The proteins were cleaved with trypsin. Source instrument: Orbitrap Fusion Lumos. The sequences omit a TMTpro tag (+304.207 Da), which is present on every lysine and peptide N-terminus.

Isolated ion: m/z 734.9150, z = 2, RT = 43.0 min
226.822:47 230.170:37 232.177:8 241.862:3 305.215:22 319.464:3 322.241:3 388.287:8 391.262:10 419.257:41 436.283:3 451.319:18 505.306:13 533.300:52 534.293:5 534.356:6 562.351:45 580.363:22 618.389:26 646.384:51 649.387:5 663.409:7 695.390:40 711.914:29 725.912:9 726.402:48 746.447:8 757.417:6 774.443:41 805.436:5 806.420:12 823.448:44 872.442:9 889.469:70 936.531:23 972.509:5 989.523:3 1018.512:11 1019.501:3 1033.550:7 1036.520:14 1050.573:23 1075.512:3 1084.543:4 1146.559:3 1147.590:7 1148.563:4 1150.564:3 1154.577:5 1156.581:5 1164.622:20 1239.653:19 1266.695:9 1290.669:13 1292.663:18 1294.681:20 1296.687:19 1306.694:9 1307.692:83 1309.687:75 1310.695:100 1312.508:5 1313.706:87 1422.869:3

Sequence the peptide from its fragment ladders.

Neutral mass 1467.815 Da (precursor m/z 734.9150, 2+).

y fragments, read from the C-terminus, starting with one water and one proton (19.018):
y1 451.319: +432.301 = K(+304.21)
y2 580.363: +129.044 = a gap consistent with E
y3 695.390: +115.027 = D
y4 823.448: +128.058 = Q
y5 936.531: +113.083 = L/I
y6 1050.573: +114.042 = N
From the last y ion to the intact peptide (MH+): 418.25 = N with the terminal +304.21

The b-ion series, read from the N-terminus, with a start of 1.007 (one proton):
b1 419.257: +418.250 = N with the terminal +304.21
b2 533.300: +114.043 = N
b3 646.384: +113.084 = L/I
b4 774.443: +128.059 = Q
b5 889.469: +115.026 = D
b6 1018.512: +129.043 = a gap consistent with E
From the last b ion to the whole peptide (MH+ - H2O): 432.30 = K(+304.21)

Putting the steps together: NNLQD(129.043 Da)K. This is not a full sequence. Mass does not tell L from I, so L stands for either.

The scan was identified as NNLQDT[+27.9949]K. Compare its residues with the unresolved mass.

T[+27.9949] weighs 129.043, for the gap of 129.043.
Peptide mass: 1467.818 Da (calculated).

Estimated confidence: 0.90
Peak assignments:
ion	m/z
tag ion	305.215
a1+	391.262
b1+	419.257
y1+	451.319
a2+	505.306
b2+	533.300
y2-H2O+	562.351
y2+	580.363
a3+	618.389
b3+	646.384
y3+	695.390
precursor-H2O++	725.912
precursor-NH3++	726.402
a4+	746.447
b4-NH3+	757.417
b4+	774.443
y4-H2O+	805.436
y4-NH3+	806.420
y4+	823.448
b5-NH3+	872.442
b5+	889.469
y5+	936.531
b6+	1018.512
y6-NH3+	1033.550
y6+	1050.573